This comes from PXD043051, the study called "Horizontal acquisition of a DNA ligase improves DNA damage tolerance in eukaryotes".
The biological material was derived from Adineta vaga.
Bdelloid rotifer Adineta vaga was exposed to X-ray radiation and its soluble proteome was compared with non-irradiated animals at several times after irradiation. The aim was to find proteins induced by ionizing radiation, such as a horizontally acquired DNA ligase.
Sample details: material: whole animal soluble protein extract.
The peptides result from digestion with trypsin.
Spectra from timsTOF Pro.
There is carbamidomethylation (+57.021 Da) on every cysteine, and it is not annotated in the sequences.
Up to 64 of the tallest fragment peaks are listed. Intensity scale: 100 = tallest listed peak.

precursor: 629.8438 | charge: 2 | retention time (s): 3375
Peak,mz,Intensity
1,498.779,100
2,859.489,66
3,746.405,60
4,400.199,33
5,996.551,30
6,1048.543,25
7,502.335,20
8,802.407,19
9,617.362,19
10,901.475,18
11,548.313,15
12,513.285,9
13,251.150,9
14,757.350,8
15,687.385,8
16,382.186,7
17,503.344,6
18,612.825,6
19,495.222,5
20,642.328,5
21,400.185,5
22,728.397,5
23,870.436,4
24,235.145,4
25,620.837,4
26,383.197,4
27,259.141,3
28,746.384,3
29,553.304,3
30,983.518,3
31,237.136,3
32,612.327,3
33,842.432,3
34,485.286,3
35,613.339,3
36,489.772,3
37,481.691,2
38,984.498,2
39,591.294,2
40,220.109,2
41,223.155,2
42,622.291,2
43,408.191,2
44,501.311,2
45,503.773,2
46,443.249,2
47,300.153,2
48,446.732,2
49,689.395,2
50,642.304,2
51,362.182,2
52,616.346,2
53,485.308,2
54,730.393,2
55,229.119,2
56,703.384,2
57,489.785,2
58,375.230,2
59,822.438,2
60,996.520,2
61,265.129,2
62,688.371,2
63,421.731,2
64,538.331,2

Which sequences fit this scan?
YVHLEDLLTR
Probability: 99%

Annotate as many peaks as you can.
502.335 (y4) | 617.362 (y5 +D) | 746.405 (y6 +E) | 859.489 (y7 +L) | 996.551 (y8 +H) | 498.779 (y8(2+)) | 548.313 (y9(2+) +V) | 400.199 (b3 +YVH) | 513.285 (b4 +L) | 642.328 (b5 +E) | 757.350 (b6 +D) | 870.436 (b7 +L) | 983.518 (b8 +L) | 259.141 (y2-17) | 485.308 (y4-17) | 728.397 (y6-18) | 421.731 (y7-17(2+)) | 489.772 (y8-18(2+)) | 382.186 (b3-18) | 235.145 (a2) | 485.286 (a4) | 620.837 (precursor-18(2+)) | 223.155 (int HL-28) | 229.119 (int DL) | 237.136 (int VH) | 251.150 (int HL) | 443.249 (int DLLT) | 495.222 (int HLED)

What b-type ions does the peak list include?
b3, b4, b5, b6, b7 and b8.

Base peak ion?
Peak m/z 498.779 -> y8(2+): the last 8 residues (HLEDLLTR), charge 2+.

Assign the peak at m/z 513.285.
m/z 513.285 represents b4, namely the first 4 residues (YVHL), charge 1+.

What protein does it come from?
WD40 repeat-containing protein SMU1 (EDS130_LOCUS7275, A0A814PAL1, Adineta ricciae), residues 114 to 123 (other genes whose proteins hold it: 3).